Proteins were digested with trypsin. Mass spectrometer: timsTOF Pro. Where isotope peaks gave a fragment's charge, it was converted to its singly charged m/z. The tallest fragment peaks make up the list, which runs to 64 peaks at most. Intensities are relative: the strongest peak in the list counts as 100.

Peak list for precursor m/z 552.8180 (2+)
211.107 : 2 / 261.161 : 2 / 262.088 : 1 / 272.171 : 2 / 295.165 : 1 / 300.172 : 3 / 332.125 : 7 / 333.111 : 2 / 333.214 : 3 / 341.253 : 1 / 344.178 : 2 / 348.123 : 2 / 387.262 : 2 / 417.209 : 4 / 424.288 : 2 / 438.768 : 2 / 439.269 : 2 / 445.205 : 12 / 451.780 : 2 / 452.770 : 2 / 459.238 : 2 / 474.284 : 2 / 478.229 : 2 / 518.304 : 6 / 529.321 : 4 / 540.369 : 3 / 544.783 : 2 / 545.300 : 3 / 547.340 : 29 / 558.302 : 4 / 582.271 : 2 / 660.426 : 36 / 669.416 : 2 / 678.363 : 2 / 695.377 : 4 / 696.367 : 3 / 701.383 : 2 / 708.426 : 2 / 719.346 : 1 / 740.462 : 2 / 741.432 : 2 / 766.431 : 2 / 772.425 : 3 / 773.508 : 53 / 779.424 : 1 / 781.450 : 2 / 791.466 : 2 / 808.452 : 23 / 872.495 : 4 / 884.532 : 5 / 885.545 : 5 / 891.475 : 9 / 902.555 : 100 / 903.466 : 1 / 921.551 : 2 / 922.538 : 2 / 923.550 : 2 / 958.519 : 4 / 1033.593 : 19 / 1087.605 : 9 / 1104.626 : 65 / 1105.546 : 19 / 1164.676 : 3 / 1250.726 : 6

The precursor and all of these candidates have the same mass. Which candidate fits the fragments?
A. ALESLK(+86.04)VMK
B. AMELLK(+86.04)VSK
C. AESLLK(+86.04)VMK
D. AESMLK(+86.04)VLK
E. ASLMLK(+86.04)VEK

B, sequence AMELLK(+86.04)VSK. Number of matched b and y ions: 3 for A, 13 for B, 2 for C, 2 for D and 2 for E.

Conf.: fairly high, 90%
Peak assignments: 332.125 -> b3+, 333.214 -> y3+, 387.262 -> y6++, 445.205 -> b4+, 451.780 -> y7++, 547.340 -> y4+, 558.302 -> b5+, 660.426 -> y5+, 772.425 -> b6+, 773.508 -> y6+, 884.532 -> y7-H2O+, 902.555 -> y7+, 958.519 -> b8+, 1033.593 -> y8+, 1104.626 -> precursor+